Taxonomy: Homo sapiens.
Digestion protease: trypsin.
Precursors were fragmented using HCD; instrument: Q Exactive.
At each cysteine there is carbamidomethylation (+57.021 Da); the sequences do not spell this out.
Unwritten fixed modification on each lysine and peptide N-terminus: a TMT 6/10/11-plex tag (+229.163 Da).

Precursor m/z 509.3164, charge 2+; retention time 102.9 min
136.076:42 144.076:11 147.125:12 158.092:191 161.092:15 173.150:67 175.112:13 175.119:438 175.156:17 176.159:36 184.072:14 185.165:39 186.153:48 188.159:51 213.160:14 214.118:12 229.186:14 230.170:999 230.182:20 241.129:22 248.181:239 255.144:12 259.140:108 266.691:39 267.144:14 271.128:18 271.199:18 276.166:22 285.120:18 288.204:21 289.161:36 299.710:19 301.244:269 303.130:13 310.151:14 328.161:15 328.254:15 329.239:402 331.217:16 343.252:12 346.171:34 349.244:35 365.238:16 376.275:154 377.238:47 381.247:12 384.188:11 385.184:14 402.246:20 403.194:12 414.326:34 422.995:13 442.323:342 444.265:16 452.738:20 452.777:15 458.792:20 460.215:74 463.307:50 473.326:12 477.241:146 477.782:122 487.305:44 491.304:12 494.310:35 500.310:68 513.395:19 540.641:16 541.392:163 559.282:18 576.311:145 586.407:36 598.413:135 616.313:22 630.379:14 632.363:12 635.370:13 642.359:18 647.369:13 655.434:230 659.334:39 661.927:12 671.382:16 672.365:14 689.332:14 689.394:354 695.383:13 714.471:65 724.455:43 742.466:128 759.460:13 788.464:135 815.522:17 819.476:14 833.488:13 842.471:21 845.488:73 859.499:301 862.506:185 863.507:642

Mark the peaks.
- 158.092: y1-17
- 175.119: y1
- 185.165: int(LV-28)
- 213.160: int(LV)
- 214.118: int(VGG)
- 230.170: cleaved tag
- 259.140: y2-17
- 276.166: y2
- 301.244: a1
- 303.130: int(GGST)
- 329.239: b1
- 346.171: y3-17
- 403.194: y4-17
- 414.326: a2
- 442.323: b2
- 460.215: y5-17
- 477.241: y5
- 500.310: precursor-18^2
- 513.395: a3
- 541.392: b3
- 559.282: y6-17
- 576.311: y6
- 598.413: b4
- 655.434: b5
- 671.382: y7-18
- 672.365: y7-17
- 689.394: y7
- 714.471: a6
- 724.455: b6-18
- 742.466: b6

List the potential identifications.
1) VLVGGSTR	99%

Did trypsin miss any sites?
None present.

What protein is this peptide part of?
Heat shock-related 70 kDa protein 2 (HSPA2, P54652), residues 338 to 345; the same sequence is also encoded elsewhere (other genes: 6).

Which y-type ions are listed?
y1, y2, y5, y6 and y7.

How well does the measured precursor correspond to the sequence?
That is an error of +0.1 ppm, since the calculated m/z is 509.3163.